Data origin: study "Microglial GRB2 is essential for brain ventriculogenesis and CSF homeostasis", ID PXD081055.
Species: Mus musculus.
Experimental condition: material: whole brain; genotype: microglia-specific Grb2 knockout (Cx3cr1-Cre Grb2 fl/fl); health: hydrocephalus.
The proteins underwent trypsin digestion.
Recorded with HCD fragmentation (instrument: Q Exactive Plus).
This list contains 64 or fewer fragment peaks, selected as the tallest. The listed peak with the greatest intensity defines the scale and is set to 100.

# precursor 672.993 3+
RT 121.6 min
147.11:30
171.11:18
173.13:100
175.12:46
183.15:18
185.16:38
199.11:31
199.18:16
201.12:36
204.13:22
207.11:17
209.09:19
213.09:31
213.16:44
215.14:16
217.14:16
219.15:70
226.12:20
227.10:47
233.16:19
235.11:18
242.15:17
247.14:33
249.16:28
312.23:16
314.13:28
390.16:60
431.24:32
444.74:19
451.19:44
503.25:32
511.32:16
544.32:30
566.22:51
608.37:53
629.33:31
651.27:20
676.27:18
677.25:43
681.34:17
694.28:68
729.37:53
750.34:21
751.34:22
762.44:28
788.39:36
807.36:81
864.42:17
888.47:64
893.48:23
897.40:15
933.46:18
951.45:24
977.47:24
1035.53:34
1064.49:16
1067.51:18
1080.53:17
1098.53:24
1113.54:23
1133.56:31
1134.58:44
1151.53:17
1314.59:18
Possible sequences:
1. SLPEYLYSSGLLQDC[Carbamidomethyl]GSK (0.99)
Modifications: carbamidomethylation on C15; Elemental formula: C88H137N21O31S; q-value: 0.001; From protein: Acyl-coenzyme A thioesterase MBLAC2 (Mblac2, Q8BL86); Location: 52-69; Observed mass: 2015.957 Da; Order taken from the database: S1-L2, P3-L6, G10-L11, C15-S17
Fragment assignments:
mz,ion
147.11,y1
451.19,y4
566.22,y5
694.28,y6
807.36,y7
977.47,y9
1064.49,y10
1151.53,y11
1314.59,y12
201.12,b2
676.27,y6-H2O
677.25,y6-NH3
173.13,a2
390.16,internal PEY
503.25,internal LPEY